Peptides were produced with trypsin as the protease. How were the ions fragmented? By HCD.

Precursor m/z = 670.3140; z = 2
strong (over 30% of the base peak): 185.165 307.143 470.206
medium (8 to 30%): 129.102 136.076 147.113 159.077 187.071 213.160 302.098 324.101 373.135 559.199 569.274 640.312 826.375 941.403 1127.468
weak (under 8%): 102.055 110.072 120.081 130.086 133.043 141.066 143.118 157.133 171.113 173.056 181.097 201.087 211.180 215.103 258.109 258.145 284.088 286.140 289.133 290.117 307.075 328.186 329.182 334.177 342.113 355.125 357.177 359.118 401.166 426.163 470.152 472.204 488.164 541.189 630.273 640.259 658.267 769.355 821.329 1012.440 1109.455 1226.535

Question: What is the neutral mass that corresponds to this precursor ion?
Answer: Using (m/z − 1.00728) × 2, the mass is 1338.613 Da.

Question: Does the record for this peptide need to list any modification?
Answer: Yes, the peptide carries deamidation on N3 and carbamidomethylation on C11.

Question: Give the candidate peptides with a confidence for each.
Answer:
1) LVN(+0.98)ADGEAVYC(+57.02)K: very high

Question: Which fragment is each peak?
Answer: immonium E = 102.055, y1-H2O = 129.102, y1-NH3 = 130.086, immonium C(cam) = 133.043, immonium Y = 136.076, int AV-CO = 143.118, y1 = 147.113, int N(+0.98)A-CO = 159.077, int AV = 171.113, int DG = 173.056, a2 = 185.165, int N(+0.98)A = 187.071, int EA = 201.087, b2 = 213.160, int VN(+0.98) = 215.103, int GEA = 258.109, int VN(+0.98)A = 286.140, y2-H2O = 289.133, y2-NH3 = 290.117, int N(+0.98)AD = 302.098, y2 = 307.143, int YC(+57.02) = 324.101, b3 = 328.186, int AVY = 334.177, int GEAV = 357.177, int N(+0.98)ADG = 359.118, int ADGE = 373.135, int VN(+0.98)AD = 401.166, y3 = 470.206, y4 = 569.274, y5 = 640.312, y6 = 769.355, y7 = 826.375, y8 = 941.403, y9 = 1012.440, y10-H2O = 1109.455, y10 = 1127.468, y11 = 1226.535